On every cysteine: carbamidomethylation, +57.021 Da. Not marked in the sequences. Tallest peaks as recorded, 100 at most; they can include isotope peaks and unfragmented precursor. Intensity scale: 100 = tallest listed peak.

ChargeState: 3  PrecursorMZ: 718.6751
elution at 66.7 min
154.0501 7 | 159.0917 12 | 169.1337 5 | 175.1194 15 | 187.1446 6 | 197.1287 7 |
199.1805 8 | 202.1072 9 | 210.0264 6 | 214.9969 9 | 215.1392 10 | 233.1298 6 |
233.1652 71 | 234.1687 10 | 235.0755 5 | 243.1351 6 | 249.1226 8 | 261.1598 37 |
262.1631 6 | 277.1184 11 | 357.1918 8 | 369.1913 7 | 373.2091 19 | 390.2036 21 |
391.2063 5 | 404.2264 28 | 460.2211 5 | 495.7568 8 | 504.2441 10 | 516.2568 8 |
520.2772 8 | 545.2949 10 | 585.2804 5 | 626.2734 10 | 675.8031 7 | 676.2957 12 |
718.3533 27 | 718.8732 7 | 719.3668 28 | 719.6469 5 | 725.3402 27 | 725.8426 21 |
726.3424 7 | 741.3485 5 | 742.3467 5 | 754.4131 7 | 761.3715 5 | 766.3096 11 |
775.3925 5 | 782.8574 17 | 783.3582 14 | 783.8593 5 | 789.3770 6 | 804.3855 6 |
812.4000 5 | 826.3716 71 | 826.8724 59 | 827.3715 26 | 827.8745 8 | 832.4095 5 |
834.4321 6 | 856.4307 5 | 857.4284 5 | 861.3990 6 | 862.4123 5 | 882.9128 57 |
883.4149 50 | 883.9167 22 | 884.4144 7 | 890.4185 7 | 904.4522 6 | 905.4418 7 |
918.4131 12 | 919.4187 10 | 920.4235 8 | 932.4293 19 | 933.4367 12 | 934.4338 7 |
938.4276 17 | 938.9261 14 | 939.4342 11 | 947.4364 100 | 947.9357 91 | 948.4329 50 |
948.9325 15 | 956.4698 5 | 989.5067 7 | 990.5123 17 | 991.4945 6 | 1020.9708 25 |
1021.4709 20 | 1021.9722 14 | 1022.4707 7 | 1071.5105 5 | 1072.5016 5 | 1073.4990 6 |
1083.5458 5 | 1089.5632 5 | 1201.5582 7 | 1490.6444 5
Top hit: LFEISDVVVRDDSCDTGAR
Reliability: high
Mods: only the fixed ones; Calculated monoisotopic mass: 2153.0059 Da; Precursor mass error: -1.1 ppm; Intensity explained: 68%; Protein match: phenylalanine--tRNA ligase (Esi_0024_0158, D8LJA1); Position in protein: 494-512; Organism: Ectocarpus siliculosus; Order not fixed by the main ion series: V9-D12, S13-D15, T16-A18
Peak labels:
y1	175.1194
y4	404.2264
y7	766.3096
y11^2	626.2734
y12^2	675.8031
y13^2	725.3402
y14^2	782.8574
y15^2	826.3716
y16^2	882.9128
y17^2	947.4364
y18^2	1020.9708
b2	261.1598
b3	390.2036
y17-18^2	938.4276
a2	233.1652
EI-28 internal	215.1392
EI internal	243.1351
FE-28 internal	249.1226
FE internal	277.1184
a2+i	234.1687
b2+i	262.1631
b3+i	391.2063
y13^2+i	725.8426
y13^2+2i	726.3424
y14^2+i	783.3582
y14^2+2i	783.8593
y15^2+i	826.8724
y15^2+2i	827.3715
y15^2+3i	827.8745
y16^2+i	883.4149
y16^2+2i	883.9167
y16^2+3i	884.4144
y17-18^2+i	938.9261
y17-18^2+2i	939.4342
y17^2+i	947.9357
y17^2+2i	948.4329
y17^2+3i	948.9325
y18^2+i	1021.4709
y18^2+2i	1021.9722
y18^2+3i	1022.4707

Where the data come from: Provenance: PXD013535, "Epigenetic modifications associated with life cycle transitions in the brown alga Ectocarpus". Sample source (organism): Ectocarpus siliculosus. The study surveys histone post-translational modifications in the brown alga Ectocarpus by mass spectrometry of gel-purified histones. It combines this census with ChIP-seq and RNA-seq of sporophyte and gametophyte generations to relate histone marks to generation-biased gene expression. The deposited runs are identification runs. Conditions of this sample: strain: Ec32; material: histones from isolated nuclei; extract: acid-extracted histones, SDS-PAGE gel band, protease digest. The proteins underwent trypsin digestion. Mass spectrometer: Q Exactive HF-X. Fragmentation method: HCD.